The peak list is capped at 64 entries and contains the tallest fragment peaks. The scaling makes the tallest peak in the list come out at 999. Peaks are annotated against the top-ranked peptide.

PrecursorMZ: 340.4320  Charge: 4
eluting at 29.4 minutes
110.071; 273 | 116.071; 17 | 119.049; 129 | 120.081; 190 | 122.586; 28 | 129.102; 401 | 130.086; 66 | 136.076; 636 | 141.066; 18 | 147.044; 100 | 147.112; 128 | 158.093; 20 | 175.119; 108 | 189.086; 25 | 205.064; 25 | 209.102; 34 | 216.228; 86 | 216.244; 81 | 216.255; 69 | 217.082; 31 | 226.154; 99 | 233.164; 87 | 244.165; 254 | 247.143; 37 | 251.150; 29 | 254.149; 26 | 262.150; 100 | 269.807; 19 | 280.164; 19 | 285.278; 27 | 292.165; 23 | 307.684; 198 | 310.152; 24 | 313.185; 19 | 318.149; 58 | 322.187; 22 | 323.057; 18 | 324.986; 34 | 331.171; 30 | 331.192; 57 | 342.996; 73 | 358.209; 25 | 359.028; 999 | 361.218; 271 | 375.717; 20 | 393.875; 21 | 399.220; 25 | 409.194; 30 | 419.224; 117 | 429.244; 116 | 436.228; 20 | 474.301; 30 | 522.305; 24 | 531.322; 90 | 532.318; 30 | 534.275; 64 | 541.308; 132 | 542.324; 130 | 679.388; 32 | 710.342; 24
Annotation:
mz,ion
110.071,immonium H
122.586,y2^2+
129.102,y1-18
130.086,y1-17
136.076,immonium Y
147.112,y1
226.154,y2-18
244.165,y2
292.165,b2
310.152,TAH internal
322.187,AHI internal
358.209,y3
375.717,y7^2+
399.220,y11^3+
409.194,b7^2+
429.244,y4
436.228,HIAN internal
534.275,y10^2+
542.324,y5
679.388,y6
Top candidate: YKSETAHIANPK
Certainty: high
Chemical formula: C60H95N17O19
Share of listed intensity explained: 41%
Protein: Diguanylate cyclase (NAMH_1730, B9L6X2)
Position in protein: 121-132
Observed mass: 1357.699 Da
Residues the ladder does not order: S3-T5

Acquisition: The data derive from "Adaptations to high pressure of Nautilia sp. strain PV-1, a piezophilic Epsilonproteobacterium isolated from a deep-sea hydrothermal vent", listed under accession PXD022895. Origin (species): Nautilia sp. PV-1. Experimental condition: strain: PV-1; material: cells; genome: NZ_CP026530. Digest: trypsin. Acquisition instrument: Q Exactive HF.